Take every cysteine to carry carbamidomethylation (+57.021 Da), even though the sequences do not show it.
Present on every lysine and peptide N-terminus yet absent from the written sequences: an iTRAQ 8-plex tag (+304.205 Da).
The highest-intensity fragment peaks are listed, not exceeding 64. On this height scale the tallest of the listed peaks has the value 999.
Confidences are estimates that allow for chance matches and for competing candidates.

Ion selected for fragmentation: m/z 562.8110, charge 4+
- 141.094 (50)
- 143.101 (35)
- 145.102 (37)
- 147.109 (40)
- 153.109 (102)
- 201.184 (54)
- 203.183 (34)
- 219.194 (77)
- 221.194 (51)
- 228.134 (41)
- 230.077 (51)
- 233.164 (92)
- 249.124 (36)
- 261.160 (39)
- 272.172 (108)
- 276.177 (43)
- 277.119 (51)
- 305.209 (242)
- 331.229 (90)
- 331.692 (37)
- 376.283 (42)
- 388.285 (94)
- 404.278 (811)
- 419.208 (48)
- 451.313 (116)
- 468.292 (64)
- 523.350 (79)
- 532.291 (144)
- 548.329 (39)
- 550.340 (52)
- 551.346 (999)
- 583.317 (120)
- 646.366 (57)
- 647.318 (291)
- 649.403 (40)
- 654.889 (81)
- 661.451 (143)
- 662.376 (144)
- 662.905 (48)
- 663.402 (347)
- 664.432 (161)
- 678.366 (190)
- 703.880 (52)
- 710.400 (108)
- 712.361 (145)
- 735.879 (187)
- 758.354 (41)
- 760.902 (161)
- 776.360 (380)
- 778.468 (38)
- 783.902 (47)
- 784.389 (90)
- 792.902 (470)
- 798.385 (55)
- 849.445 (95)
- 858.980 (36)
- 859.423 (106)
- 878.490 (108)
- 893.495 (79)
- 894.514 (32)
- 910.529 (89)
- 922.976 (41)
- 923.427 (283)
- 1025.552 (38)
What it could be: {"VFINDKFEDLM(ox)PR": "99%"}
Elemental formula: C88[13C]14H162N24[15N]2O28S | Monoisotopic mass: 2247.2183 Da | Intensity explained: 77% | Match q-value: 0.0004 | Taxon: Phaeodactylum tricornutum | Precursor neutral mass: 2247.215 Da | Residues the ladder does not order: P12-R13
What each peak is: 228.13 int IN, 230.08 int ND, 233.16 int FI-CO, 249.12 int FE-CO, 261.16 int FI, 272.17 y_2, 277.12 int FE, 376.28 a_1, 404.28 b_1, 419.21 y_3, 468.29 y_4-CH4SO, 523.35 a_2, 532.29 y_4, 551.35 b_2, 583.32 y_5-CH4SO, 646.37 y_8-CH4SO^2, 647.32 y_5, 654.89 b_6-NH3^2, 662.38 int NDK, 663.40 b_6^2, 664.43 b_3, 678.37 y_8^2, 703.88 y_9-CH4SO^2, 712.36 y_6-CH4SO, 735.88 y_9^2, 758.35 y_6-H2O, 760.90 y_10-CH4SO^2, 776.36 y_6, 778.47 b_4, 783.90 y_10-H2O^2, 784.39 y_10-NH3^2, 792.90 y_10^2, 849.45 y_11^2, 858.98 b_9^2, 859.42 y_7-CH4SO, 893.50 b_5, 922.98 y_12^2, 923.43 y_7

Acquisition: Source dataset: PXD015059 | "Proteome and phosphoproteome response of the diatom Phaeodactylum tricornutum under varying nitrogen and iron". Biological source: Phaeodactylum tricornutum. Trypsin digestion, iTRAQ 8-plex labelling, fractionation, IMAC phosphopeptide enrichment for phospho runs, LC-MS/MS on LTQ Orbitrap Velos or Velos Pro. Sample conditions: material: cells. Cleavage enzyme: trypsin. Which instrument? LTQ Orbitrap Velos.